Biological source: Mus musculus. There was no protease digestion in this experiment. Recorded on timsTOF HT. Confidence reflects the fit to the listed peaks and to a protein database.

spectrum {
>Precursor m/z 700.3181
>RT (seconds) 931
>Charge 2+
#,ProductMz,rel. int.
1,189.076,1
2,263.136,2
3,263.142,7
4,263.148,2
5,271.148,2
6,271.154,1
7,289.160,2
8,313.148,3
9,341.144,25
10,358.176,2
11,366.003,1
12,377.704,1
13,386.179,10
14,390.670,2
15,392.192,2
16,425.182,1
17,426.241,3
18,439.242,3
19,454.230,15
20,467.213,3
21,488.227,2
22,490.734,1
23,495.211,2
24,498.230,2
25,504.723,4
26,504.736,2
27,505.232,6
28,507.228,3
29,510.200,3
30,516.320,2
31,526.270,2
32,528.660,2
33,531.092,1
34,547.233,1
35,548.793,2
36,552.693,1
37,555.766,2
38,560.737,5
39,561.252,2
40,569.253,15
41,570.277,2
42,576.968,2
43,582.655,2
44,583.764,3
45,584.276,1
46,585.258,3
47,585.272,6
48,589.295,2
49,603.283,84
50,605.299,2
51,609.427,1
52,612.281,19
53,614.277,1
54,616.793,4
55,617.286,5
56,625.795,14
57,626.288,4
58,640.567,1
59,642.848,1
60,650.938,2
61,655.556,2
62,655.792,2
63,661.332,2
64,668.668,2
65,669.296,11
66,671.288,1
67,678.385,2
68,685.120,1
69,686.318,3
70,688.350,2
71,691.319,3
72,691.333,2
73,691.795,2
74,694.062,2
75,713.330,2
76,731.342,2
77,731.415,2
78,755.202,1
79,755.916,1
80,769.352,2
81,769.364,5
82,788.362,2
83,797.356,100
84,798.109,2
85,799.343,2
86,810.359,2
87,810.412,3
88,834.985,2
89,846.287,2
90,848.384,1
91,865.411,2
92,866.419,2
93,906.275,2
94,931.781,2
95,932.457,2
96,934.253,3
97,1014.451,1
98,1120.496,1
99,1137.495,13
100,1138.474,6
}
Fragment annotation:
263.142,y2
271.154,b2
341.144,internal PGGE
386.179,b3
390.670,b7-NH3++
392.192,y3
454.230,internal PGGEL
467.213,b9-H2O++
498.230,internal RDPE
504.723,b10++
560.737,b11-NH3++
569.253,b11++
584.276,a5
585.272,y6-H2O
603.283,y6
612.281,b5
616.793,b12-H2O++
617.286,b12-NH3++
625.795,b12++
669.296,b6
691.319,p-H2O++
691.795,p-NH3++
713.330,y7-H2O
731.342,y7
769.364,a7
788.362,y8
797.356,b7
1014.451,y10
1137.495,b11
Top candidate: NRDPEGQPGGELM (0.99)
Calculated monoisotopic mass: 1398.6198 Da
Error: +1.3 ppm
Intensity explained: 72%
Bonds covered: 8 of 12